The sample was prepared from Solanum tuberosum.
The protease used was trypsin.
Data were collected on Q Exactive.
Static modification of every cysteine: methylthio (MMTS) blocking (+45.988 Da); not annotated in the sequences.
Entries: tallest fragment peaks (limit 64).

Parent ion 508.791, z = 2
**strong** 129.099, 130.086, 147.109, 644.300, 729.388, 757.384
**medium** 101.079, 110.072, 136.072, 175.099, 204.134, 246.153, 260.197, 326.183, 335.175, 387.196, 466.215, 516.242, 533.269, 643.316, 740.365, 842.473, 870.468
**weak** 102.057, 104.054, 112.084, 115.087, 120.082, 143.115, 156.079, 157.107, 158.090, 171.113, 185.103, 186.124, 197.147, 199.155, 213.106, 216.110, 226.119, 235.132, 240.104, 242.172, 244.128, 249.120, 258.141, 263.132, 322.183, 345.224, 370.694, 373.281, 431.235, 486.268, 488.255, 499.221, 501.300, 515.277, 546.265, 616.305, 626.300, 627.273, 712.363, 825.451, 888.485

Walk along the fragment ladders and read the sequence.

Precursor at m/z 508.791 and 2+, hence neutral mass 1015.567 Da.

b ions in order from the N-terminus, measured from a proton (1.007):
b? 387.196: +386.189 = a gap of unknown composition
b? 516.242: +129.046 = E
b? 644.300: +128.058 = Q
b? 757.384: +113.084 = L/I
b? 870.468: +113.084 = L/I
From the last b ion up to MH+ less water: 128.10 = K

Reading, N- to C-terminus: (386.189 Da)EQLLK (unresolved stretches are given as masses). Leu and Ile weigh the same, so both are written L.

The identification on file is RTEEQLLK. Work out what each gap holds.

386.189 = RTE (calculated 386.191)
Total: 1015.566 Da calculated, 1015.567 Da from the precursor.

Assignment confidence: high, 98%
Fragment ions: 644.300 b5+, 757.384 b6+, 729.388 a6+, 130.086 y1-NH3+, 842.473 a7+, 516.242 b4+, 870.468 b7+, 260.197 y2+, 387.196 b3+, 616.305 a5+, 627.273 b5-NH3+, 373.281 y3+